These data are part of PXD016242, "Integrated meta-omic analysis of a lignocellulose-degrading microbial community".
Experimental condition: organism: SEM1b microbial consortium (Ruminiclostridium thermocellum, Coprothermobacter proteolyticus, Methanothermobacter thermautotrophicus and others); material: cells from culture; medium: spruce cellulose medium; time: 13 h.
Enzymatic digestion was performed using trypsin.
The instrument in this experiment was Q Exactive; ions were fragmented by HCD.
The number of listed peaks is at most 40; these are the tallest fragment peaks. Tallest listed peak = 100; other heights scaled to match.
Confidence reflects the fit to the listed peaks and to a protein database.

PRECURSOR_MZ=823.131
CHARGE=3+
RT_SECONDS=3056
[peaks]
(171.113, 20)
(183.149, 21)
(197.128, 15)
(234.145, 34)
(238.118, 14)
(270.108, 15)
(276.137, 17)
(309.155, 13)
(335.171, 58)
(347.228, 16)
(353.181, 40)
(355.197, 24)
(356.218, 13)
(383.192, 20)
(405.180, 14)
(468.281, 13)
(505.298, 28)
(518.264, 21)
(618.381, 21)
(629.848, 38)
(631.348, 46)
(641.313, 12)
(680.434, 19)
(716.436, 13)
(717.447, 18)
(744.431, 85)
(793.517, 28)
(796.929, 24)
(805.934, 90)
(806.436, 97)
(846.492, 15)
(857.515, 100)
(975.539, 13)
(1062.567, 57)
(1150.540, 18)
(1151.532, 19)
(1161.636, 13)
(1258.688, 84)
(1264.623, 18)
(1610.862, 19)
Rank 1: M[Oxidation]KELLLIPGPTPVSEEVLSALSK, firm
Mods: oxidation on M1 | Chemical formula: C111H191N25O35S | Monoisotopic mass: 2466.3655 Da | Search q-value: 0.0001 | Source protein: Alanine--glyoxylate aminotransferase 1 (COPRO5265_1352, B5Y5X4) | Protein positions: 1-23 | Species: Coprothermobacter proteolyticus | Precursor neutral mass: 2466.371 Da | Order taken from the database: M1-K2, P8-T11, S19-A20, S22-K23
Fragment ions:
- 197.128: internal PV
- 234.145: y2
- 276.137: b2
- 347.228: y3
- 353.181: internal PGPT
- 356.218: internal ELL
- 405.180: b3
- 505.298: y5
- 518.264: b4
- 618.381: y6
- 629.848: y12++
- 631.348: b5
- 641.313: internal PVSEEV
- 680.434: b6-CH4SO
- 716.436: a6
- 717.447: y7
- 744.431: b6
- 793.517: b7-CH4SO
- 796.929: y16-H2O++
- 805.934: y16++
- 806.436: y16++ iso1
- 846.492: y8
- 857.515: b7
- 975.539: y9
- 1062.567: y10
- 1161.636: y11
- 1258.688: y12
- 1610.862: y16